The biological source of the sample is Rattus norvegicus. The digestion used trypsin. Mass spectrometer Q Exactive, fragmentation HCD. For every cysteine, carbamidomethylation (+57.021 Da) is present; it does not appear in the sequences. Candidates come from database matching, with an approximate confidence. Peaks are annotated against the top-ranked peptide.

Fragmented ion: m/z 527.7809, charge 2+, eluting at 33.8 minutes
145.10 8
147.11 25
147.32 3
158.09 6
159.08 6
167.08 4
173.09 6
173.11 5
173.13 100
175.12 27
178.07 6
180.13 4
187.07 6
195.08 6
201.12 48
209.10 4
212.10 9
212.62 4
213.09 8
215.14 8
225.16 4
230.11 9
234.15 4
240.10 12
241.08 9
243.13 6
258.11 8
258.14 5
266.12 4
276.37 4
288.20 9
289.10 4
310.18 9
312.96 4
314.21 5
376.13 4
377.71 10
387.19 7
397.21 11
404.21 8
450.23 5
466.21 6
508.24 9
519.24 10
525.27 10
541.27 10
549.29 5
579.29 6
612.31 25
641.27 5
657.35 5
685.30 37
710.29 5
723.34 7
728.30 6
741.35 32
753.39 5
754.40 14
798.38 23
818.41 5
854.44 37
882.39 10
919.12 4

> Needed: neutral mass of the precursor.
1053.547 Da, the result of (m/z minus 1.00728) times 2.

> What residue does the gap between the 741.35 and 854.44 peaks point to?
Gap: 113.09 | Match: leucine or isoleucine (L/I) | Residue mass: 113.08

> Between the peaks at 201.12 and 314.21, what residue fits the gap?
It works out to 113.09, which fits leucine or isoleucine (L/I) (residue mass 113.08).

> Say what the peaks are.
147.11 -> y1, 173.13 -> a2, 201.12 -> b2, 209.10 -> int(AH), 215.14 -> int(LE-CO), 243.13 -> int(LE), 258.14 -> y2-H2O, 266.12 -> int(HQ), 314.21 -> b3, 387.19 -> y3-NH3, 404.21 -> y3, 541.27 -> y4, 612.31 -> y5, 723.34 -> y6-H2O, 741.35 -> y6, 854.44 -> y7

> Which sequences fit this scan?
  SLLEAHQEK (prob. 99%)
Another precursor seems to contribute: QEICQSYK, charge 2, m/z 528.25; its peaks: 258.11 -> b2, 310.18 -> y2, 397.21 -> y3, 525.27 -> y4, 685.30 -> y5, 798.38 -> y6